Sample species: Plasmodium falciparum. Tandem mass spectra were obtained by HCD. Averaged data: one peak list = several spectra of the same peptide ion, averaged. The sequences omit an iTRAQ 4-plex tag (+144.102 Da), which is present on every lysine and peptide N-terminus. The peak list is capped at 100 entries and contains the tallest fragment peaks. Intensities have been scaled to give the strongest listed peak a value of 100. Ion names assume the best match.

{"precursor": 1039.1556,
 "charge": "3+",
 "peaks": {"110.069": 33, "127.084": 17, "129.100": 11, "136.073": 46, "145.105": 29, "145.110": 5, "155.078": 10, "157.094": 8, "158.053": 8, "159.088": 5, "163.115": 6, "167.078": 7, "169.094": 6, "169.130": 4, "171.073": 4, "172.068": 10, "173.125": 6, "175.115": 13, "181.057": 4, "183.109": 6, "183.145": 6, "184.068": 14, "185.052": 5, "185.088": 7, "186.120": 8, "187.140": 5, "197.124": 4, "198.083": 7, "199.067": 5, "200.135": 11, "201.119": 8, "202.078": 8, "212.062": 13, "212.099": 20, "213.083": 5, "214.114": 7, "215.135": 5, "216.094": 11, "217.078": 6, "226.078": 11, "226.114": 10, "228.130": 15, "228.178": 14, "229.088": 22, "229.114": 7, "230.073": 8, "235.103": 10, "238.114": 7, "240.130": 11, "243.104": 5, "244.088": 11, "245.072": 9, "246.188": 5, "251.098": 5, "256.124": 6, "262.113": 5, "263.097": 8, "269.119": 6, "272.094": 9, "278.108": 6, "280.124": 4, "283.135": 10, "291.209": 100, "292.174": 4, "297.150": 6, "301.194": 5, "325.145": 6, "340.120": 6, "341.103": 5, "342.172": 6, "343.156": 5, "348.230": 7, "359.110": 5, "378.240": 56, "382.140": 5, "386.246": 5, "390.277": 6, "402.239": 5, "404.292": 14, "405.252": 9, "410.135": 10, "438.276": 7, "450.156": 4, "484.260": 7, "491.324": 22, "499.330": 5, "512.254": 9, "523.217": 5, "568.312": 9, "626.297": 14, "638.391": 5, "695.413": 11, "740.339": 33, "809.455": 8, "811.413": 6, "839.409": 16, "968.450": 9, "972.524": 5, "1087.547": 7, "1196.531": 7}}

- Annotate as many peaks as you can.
  136.07 (Y immonium); 145.11 (intact tag); 291.21 (y_1); 292.17 (b_1); 325.15 (internal NVE-H2O); 341.10 (internal DEN-H2O); 342.17 (internal NNI); 343.16 (internal NVE); 359.11 (internal DEN); 378.24 (y_2); 450.16 (internal DYNG); 484.26 (a_3); 491.32 (y_3); 512.25 (b_3); 626.30 (b_4); 638.39 (y_4); 695.41 (y_5); 740.34 (b_5); 809.46 (y_6); 811.41 (a_6); 839.41 (b_6); 968.45 (b_7); 972.52 (y_7); 1087.55 (y_8); 1196.53 (b_9)

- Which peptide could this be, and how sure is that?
  FGYNNVENNIDFDENVDYNGFISK [0.99]

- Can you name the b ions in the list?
  b1, b3, b4, b5, b6, b7 and b9.

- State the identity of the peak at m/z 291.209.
  The m/z 291.209 peak is y_1, meaning the last residue (K), charge 1+.

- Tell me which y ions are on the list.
  y1, y2, y3, y4, y5, y6, y7 and y8.